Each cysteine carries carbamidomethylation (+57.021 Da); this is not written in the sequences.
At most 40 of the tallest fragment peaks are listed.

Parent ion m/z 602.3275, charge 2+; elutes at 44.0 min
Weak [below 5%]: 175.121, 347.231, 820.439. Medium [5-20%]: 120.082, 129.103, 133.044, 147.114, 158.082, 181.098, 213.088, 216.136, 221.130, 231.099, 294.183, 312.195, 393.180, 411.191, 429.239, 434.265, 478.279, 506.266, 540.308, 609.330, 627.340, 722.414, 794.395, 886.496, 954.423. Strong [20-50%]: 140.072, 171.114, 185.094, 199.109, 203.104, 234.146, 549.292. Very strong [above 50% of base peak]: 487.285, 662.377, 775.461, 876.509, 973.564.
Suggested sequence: ETPTLLDSISK
Reliability: 99%
Modified residues: none
Formula: C52H90N12O20
Precursor mass error: +0.8 ppm
Stretches of unproven order: E1-T2
Labelled peaks: 129.103 y1-H2O, 147.114 y1, 171.114 int. TP-CO, 181.098 int. TP-H2O, 199.109 int. TP, 203.104 a2, 213.088 b2-H2O, 216.136 y2-H2O, 231.099 b2, 234.146 y2, 294.183 int. PTL-H2O, 312.195 int. PTL, 347.231 y3, 411.191 b4-H2O, 429.239 int. LLDS, 434.265 y4, 478.279 y9-H2O²⁺, 487.285 y9²⁺, 540.308 int. PTLLD, 549.292 y5, 627.340 int. PTLLDS, 662.377 y6, 775.461 y7, 876.509 y8, 973.564 y9

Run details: The peptides come from proteins digested with trypsin. MS/MS on Orbitrap Exploris 480, fragmentation by HCD.